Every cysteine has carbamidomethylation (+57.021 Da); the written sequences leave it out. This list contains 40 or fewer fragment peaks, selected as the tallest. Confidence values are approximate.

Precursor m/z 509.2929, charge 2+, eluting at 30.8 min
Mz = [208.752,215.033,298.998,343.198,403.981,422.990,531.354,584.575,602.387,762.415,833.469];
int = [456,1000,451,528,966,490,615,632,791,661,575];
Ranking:
#1 LAACAAK(lac)LK [more likely than not, 70%]
#2 LAACAAKLK(lac) [less likely, 15%]
Source protein: Protein PRRC2B (PRRC2B, Q5JSZ5)
Taxon: Homo sapiens
Neutral mass: 1016.571 Da
Ions assigned under the best match: y5 = 602.39; y6 = 762.42; y4 = 531.35; y7 = 833.47; int(AAK(lac)) = 343.20

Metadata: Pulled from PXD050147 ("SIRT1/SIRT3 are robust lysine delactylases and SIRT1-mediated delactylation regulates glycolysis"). Species sampled: Homo sapiens. Conditions of this sample: strain: HepG2; material: cells; health: hepatoblastoma; genotype: wild type; extract: lysine lactylation peptide enrichment (pan anti-Kla). The digest was prepared with trypsin. Data were collected with HCD fragmentation on Q Exactive HF.